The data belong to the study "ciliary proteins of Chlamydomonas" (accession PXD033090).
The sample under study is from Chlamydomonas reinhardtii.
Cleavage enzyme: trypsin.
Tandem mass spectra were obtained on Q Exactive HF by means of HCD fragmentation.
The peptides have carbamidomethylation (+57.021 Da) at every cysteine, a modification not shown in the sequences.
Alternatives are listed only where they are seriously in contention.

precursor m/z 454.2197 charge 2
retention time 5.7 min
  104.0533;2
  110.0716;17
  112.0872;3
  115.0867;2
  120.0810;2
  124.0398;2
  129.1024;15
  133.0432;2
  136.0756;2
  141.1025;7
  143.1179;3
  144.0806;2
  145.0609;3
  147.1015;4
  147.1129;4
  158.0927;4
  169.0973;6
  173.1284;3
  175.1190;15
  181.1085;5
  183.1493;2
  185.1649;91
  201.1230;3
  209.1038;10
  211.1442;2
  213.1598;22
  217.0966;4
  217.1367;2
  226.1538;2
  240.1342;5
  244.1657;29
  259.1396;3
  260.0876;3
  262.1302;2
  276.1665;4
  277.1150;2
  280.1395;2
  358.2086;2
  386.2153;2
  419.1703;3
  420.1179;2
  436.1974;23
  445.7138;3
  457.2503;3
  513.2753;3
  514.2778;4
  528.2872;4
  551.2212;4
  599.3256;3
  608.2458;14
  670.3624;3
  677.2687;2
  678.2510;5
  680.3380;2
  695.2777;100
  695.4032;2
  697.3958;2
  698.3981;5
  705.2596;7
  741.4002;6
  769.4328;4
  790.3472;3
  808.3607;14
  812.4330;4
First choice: VLSGDCTR
P(correct): 99%
Mods: only the fixed ones
Molecular formula: C35H62N12O14S
Monoisotopic mass: 906.4229 Da
Precursor mass error: +2.1 ppm
Explained intensity: 62%
Cleavages seen: 7 of 7
Neutral mass: 906.425 Da
Peak assignments: 112.09 [immonium R-NH3], 133.04 [immonium C(cam)], 145.06 [int(SG)], 158.09 [y1-NH3], 173.13 [int(LS-CO)], 175.12 [y1], 185.16 [a2], 201.12 [int(LS)], 213.16 [b2], 259.14 [y2-NH3], 260.09 [int(SGD)], 276.17 [y2], 419.17 [y3-NH3], 420.12 [int(SGDC)], 436.20 [y3], 551.22 [y4], 608.25 [y5], 677.27 [y6-H2O], 678.25 [y6-NH3], 695.28 [y6], 790.35 [y7-H2O], 808.36 [y7]